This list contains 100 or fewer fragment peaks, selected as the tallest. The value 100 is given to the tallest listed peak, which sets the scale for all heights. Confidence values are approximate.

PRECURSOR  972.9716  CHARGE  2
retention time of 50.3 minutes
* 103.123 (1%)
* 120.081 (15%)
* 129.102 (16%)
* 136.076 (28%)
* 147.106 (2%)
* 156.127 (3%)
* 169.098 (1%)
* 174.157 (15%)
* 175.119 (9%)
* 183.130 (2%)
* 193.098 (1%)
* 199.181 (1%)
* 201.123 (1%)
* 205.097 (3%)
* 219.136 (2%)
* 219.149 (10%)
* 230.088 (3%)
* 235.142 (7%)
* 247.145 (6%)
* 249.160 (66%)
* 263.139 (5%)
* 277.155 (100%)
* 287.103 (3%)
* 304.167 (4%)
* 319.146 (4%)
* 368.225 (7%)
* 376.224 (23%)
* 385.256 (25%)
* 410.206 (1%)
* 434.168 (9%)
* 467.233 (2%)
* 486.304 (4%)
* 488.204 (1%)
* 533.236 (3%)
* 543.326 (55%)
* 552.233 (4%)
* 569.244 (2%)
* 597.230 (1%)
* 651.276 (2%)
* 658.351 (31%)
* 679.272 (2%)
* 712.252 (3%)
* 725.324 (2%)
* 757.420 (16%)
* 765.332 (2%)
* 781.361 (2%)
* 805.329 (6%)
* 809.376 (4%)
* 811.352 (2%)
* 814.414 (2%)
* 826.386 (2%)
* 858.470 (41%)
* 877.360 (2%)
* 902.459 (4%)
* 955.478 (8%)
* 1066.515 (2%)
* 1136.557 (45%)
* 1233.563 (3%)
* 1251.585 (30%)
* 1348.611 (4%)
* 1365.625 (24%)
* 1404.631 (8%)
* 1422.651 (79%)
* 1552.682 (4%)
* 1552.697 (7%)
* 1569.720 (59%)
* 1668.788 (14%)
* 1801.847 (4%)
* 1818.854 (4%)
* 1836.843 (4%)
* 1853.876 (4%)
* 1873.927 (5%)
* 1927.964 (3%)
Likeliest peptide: LYVFGNDYDTVDGTPIR (0.99)
Modifications: none
Molecular formula: C88H129N21O29
Calculated mass: 1943.9265 Da
Error: +1.1 ppm
Intensity explained: 84%
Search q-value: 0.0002
Order not fixed by the main ion series: L1-Y2, Y8-D9, P15-I16
Assignments: 175.119 [y1]; 385.256 [y3]; 486.304 [y4]; 543.326 [y5]; 658.351 [y6]; 757.420 [y7]; 858.470 [y8]; 1136.557 [y10]; 1251.585 [y11]; 1365.625 [y12]; 1422.651 [y13]; 1569.720 [y14]; 1668.788 [y15]; 277.155 [b2]; 376.224 [b3]; 809.376 [b7]; 955.478 [y9-H2O]; 1348.611 [y12-NH3]; 1404.631 [y13-H2O]; 1552.697 [y14-NH3]; 826.386 [y15-NH3 2+]; 249.160 [a2]; 201.123 [int TV]; 205.097 [int FG]; 219.149 [int VF-CO]; 247.145 [int VF]; 263.139 [int YV]; 304.167 [int VFG]; 410.206 [int YVF]; 434.168 [int FGND]; 467.233 [int YVFG]; 120.081 [Imm-F]; 136.076 [Imm-Y]

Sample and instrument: Enzyme: trypsin.